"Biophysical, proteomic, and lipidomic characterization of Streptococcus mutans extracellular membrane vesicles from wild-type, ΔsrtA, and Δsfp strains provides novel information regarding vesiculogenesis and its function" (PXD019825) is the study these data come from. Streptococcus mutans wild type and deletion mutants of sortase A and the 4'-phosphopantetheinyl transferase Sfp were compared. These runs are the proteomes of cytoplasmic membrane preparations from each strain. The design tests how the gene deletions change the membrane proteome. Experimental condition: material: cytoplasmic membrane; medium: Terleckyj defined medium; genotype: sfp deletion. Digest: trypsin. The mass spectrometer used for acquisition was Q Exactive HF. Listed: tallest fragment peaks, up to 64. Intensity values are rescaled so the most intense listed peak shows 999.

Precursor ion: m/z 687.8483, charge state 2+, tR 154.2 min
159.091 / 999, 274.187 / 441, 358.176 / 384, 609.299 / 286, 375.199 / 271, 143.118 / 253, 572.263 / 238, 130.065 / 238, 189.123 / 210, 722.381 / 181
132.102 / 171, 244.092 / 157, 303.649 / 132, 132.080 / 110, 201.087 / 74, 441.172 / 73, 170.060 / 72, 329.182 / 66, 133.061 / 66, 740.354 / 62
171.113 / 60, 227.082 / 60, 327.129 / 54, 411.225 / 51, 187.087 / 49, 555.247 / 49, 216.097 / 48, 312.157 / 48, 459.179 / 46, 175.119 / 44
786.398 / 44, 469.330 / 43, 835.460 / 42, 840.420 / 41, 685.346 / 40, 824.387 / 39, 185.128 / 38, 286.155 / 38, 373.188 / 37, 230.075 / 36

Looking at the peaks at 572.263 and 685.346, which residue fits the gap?
A difference of 113.083 is observed; it matches leucine or isoleucine (L/I), residue mass 113.084.

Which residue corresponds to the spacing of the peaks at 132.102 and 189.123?
Between the peaks lies a gap of 57.021, matching glycine (G), for which the residue mass is 57.021.

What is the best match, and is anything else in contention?
DQTNILESVWGL
Probability correct: 99%

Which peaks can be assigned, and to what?
imm. W (159.091), y_3 (375.199), b_5 (572.263), y_2 (189.123), y_1 (132.102), b_2 (244.092), b_4-H2O (441.172), int TNI (329.182), b_3-H2O (327.129), a_2 (216.097), b_4 (459.179), b_6 (685.346), int VW (286.155)
Likely interfering peptide: AVDNVNNIIAEALIGYDVR, charge 3, m/z 687.03; its peaks: b_2 (171.113), y_1 (175.119), y_2 (274.187), y_5 (609.299), y_6 (722.381), y_7 (835.460), b_8 (840.420)